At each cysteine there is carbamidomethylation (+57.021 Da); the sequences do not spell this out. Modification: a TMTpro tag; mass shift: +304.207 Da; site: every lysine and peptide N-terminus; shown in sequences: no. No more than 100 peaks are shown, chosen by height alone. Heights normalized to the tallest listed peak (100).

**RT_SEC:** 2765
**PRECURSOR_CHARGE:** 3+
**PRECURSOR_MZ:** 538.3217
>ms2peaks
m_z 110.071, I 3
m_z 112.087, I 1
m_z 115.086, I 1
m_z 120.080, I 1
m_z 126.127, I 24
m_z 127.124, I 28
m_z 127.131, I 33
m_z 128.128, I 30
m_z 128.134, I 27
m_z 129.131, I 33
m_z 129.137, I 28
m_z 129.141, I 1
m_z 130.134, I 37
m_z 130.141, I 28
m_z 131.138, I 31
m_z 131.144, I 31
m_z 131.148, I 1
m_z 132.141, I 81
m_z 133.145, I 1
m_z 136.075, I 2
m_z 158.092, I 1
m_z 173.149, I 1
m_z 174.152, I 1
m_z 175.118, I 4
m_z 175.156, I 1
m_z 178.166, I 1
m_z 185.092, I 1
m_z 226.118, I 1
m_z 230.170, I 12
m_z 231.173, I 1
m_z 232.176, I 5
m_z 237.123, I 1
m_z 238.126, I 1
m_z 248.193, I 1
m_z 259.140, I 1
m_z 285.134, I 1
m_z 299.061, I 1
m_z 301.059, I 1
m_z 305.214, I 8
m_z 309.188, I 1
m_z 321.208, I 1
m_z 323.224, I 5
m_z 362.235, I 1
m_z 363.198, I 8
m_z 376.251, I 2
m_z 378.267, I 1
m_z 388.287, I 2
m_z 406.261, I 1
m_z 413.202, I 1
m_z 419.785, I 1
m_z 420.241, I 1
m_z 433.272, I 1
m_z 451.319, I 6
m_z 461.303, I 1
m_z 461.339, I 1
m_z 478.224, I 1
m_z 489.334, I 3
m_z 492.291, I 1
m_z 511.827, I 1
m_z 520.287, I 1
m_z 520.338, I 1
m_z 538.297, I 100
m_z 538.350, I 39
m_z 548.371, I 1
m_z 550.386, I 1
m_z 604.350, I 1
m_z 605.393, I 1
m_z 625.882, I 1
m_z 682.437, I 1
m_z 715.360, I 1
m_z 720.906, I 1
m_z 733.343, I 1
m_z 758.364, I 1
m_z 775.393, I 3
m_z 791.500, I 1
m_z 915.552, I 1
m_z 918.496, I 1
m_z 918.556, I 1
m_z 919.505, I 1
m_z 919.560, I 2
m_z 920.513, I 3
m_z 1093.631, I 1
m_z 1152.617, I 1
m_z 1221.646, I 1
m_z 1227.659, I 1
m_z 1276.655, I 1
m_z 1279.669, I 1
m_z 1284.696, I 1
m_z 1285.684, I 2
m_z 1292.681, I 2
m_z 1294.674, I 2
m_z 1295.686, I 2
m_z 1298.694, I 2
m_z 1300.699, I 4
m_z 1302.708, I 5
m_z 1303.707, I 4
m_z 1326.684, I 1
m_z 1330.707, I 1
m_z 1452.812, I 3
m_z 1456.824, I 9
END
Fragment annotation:
ion	m/z
imm(R-NH3)	112.087
reporter	126.127
reporter	127.124
reporter	127.131
reporter	128.128
reporter	128.134
reporter	129.131
reporter	129.137
reporter	129.141
reporter	130.134
reporter	130.141
reporter	131.138
reporter	131.144
reporter	131.148
reporter	132.141
reporter	133.145
y1-NH3	158.092
y1	175.118
y2-NH3	259.140
intact tag	305.214
y3	363.198
a1	378.267
b1	406.261
b2^2	419.785
y4	478.224
b4^2	511.827
y8^2	604.350
b6^2	625.882
y7-NH3	758.364
y7	775.393
Proposed peptides: {"TKPSLDSTR": "99%"}
Modifications: only the fixed ones; Formula: C57[13C]14H123N15[15N]4O22; Mass error: -0.5 ppm; Intensity explained: 64%; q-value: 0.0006; Order not fixed by the main ion series: P3-S4, S7-T8

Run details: The sample analysed here came from Mus musculus. The digest was prepared with trypsin. Instrument: Orbitrap Fusion Lumos.